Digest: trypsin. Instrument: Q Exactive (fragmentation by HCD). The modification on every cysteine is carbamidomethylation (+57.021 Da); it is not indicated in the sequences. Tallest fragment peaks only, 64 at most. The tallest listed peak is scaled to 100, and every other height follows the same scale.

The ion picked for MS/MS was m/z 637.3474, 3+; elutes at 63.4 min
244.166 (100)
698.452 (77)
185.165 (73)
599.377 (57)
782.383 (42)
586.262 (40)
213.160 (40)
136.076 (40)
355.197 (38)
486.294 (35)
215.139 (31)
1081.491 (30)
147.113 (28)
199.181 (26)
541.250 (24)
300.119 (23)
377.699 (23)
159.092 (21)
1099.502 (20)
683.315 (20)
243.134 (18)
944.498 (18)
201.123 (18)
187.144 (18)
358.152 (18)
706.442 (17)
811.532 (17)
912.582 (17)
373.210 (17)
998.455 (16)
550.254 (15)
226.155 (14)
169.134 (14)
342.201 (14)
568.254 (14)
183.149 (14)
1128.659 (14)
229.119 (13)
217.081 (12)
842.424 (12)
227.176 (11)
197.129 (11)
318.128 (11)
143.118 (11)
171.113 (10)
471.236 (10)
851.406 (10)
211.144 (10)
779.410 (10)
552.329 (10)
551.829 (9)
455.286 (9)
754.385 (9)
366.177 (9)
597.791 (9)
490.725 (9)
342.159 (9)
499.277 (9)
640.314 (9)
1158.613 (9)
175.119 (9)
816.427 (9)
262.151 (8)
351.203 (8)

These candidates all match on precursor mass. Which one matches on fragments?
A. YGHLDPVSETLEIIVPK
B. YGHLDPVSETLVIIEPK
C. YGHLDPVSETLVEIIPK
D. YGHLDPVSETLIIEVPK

Select B (YGHLDPVSETLVIIEPK). Matched fragment ions of the b and y series: 15 for A, 18 for B, 16 for C and 15 for D.

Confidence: 0.99
Identified fragments: {"immonium Y": 136.08, "y(1)+": 147.11, "PV-CO internal": 169.13, "LV-CO internal": 185.17, "TL-CO internal": 187.14, "PV internal": 197.13, "II-CO internal": 199.18, "LD-CO internal": 201.12, "LV internal": 213.16, "TL internal": 215.14, "SE internal": 217.08, "y(2)-H2O+": 226.16, "II internal": 227.18, "LD internal": 229.12, "IE internal": 243.13, "y(2)+": 244.17, "SET-H2O internal": 300.12, "SET internal": 318.13, "b(6)++": 342.16, "y(3)-H2O+": 355.20, "b(3)+": 358.15, "HLD internal": 366.18, "y(3)+": 373.21, "VIIE internal": 455.29, "b(4)+": 471.24, "y(4)+": 486.29, "b(9)-H2O++": 490.73, "b(10)-H2O++": 541.25, "b(10)++": 550.25, "b(5)-H2O+": 568.25, "b(5)+": 586.26, "b(11)-H2O++": 597.79, "y(5)+": 599.38, "b(6)+": 683.32, "y(6)+": 698.45, "a(7)+": 754.39, "b(7)+": 782.38, "y(7)+": 811.53, "b(8)-H2O+": 851.41, "y(8)+": 912.58, "b(9)+": 998.46, "b(10)-H2O+": 1081.49, "b(10)+": 1099.50, "y(10)+": 1128.66}